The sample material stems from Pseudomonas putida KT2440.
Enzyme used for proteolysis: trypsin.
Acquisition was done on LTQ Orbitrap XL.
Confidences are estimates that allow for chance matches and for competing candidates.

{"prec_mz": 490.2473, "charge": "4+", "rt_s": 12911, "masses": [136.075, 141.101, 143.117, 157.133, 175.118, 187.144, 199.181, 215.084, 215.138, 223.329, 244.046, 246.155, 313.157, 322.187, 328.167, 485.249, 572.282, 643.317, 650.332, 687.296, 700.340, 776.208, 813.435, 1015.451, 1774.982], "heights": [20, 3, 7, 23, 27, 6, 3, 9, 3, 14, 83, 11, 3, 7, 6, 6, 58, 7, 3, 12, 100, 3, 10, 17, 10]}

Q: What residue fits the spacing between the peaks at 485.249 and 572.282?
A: gap=87.033; residue=serine (S); residue mass=87.032

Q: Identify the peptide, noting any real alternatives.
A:
- ADKQDEIMTLLGASYFR [99%]

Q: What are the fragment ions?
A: y6 at 700.340 | y4 at 572.282 | y1 at 175.118 | immonium Y at 136.075 | b9-NH3 at 1015.451 | b6 at 687.296 | y5 at 643.317 | y2 at 322.187 | y3 at 485.249 | internal TL-CO at 187.144 | y5-H2O 2+ at 313.157 | internal TL at 215.138

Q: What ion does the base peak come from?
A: That's y6 at m/z 700.340, in other words the last 6 residues (GASYFR), charge 1+.